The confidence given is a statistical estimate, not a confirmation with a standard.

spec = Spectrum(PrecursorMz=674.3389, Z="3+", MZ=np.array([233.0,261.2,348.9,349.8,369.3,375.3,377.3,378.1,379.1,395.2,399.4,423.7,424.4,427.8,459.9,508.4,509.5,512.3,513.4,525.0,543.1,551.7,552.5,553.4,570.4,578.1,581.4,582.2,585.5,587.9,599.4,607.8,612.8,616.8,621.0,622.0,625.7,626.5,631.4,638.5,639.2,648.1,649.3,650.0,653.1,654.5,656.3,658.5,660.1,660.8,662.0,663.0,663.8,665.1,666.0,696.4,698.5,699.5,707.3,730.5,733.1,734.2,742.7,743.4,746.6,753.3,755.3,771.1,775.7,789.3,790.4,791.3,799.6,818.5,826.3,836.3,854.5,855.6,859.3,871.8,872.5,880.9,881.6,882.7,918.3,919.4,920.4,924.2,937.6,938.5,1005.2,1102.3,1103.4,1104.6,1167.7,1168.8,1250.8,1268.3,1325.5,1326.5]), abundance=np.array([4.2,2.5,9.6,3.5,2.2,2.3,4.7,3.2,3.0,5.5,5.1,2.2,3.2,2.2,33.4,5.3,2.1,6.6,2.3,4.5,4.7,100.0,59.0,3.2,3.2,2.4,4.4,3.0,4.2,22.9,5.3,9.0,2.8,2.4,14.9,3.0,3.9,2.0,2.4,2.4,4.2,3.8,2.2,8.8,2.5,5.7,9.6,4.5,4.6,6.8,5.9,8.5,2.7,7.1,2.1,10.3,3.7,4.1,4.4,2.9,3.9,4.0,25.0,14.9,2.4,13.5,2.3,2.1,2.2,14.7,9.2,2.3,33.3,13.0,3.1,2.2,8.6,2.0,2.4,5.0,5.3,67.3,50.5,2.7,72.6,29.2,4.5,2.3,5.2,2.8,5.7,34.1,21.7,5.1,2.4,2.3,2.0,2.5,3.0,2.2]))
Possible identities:
#1 FLYIADHC[+57.0215]FTGPSLSHR - 0.99
Formula: C92H133N25O25S
Precursor mass error: +16.0 ppm
Intensity explained: 24%
Backbone bonds with an ion: 11 of 16
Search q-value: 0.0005
Fragment assignments:
m/z 261.2: b2
m/z 348.9: y6++
m/z 399.4: y3
m/z 512.3: y4
m/z 513.4: y4 13C
m/z 587.9: y15+++
m/z 599.4: y5
m/z 650.0: y11++
m/z 696.4: y6
m/z 742.7: y13++
m/z 753.3: y7
m/z 799.6: y14++
m/z 854.5: y8
m/z 880.9: y15++
m/z 937.6: y16++
m/z 1167.7: b9

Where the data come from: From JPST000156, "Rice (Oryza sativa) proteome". Source species: Oryza sativa. Conditions of this sample: material: undifferentiated cultured cells; extract: tryptic digest; fraction: IEF fraction 5. Protease used: trypsin. Which instrument? LTQ Orbitrap. Fragments were measured at unit resolution, so match them within 0.5 m/z.